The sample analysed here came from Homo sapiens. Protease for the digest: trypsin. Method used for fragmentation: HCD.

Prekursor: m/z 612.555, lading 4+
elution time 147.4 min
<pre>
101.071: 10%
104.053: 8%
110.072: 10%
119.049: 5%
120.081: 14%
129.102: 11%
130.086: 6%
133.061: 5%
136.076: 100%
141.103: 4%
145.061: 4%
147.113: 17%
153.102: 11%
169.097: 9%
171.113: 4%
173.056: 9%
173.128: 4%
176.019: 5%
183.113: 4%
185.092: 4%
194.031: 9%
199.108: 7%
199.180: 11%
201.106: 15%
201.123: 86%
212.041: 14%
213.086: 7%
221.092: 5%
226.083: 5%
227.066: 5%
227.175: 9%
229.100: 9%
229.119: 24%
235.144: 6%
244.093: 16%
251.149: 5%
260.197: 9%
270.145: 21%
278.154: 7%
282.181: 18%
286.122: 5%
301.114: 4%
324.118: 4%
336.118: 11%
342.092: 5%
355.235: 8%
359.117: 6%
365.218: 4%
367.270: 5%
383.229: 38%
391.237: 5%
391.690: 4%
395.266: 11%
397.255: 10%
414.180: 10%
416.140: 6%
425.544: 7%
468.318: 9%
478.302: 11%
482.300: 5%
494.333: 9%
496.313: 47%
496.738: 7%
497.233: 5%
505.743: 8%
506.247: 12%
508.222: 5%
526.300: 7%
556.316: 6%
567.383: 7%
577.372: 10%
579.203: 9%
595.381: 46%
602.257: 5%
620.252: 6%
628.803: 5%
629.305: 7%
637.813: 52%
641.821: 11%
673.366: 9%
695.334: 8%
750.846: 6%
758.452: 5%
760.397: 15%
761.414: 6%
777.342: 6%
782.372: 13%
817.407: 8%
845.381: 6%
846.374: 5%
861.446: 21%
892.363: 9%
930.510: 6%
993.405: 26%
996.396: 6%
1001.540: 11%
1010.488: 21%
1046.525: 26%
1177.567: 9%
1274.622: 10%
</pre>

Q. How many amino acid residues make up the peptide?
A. The peptide is 22 residues long.

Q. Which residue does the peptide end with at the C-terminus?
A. K, lysine.

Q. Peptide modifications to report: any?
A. The answer is no.

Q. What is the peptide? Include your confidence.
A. TPALIVYGDQDPMGQTSFEHLK - 99%

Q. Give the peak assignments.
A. immonium Q (101.071); immonium M (104.053); immonium H (110.072); immonium F (120.081); y1-H2O (129.102); y1-NH3 (130.086); immonium Y (136.076); int(PA-CO) (141.103); int(GD-CO) (145.061); y1 (147.113); int(PA) (169.097); a2 (171.113); int(GD) (173.056); int(DP-CO) (185.092); b2 (199.108); int(LI-CO) (199.180); int(PM-CO) (201.106); int(DP) (213.086); int(YG) (221.092); int(LI) (227.175); int(PM) (229.100); int(DQ) (244.093); int(HL) (251.149); y2 (260.197); b3 (270.145); int(PAL) (282.181); int(PMG) (286.122); int(GDQ) (301.114); int(YGD) (336.118); a4 (355.235); int(DQD) (359.117); b4-H2O (365.218); b4 (383.229); int(PALI) (395.266); y3 (397.255); int(FEH) (414.180); int(GDQD) (416.140); y11^3+ (425.544); a5 (468.318); b5-H2O (478.302); int(PALIV) (494.333); b5 (496.313); y4 (526.300); a6 (567.383); b6-H2O (577.372); b6 (595.381); int(PMGQTS) (602.257); y11-H2O^2+ (628.803); y11-NH3^2+ (629.305); y11^2+ (637.813); y5 (673.366); y12^2+ (695.334); y13-NH3^2+ (750.846); y6 (760.397); y15^2+ (845.381); y7 (861.446); y9 (1046.525); y10 (1177.567); y11 (1274.622)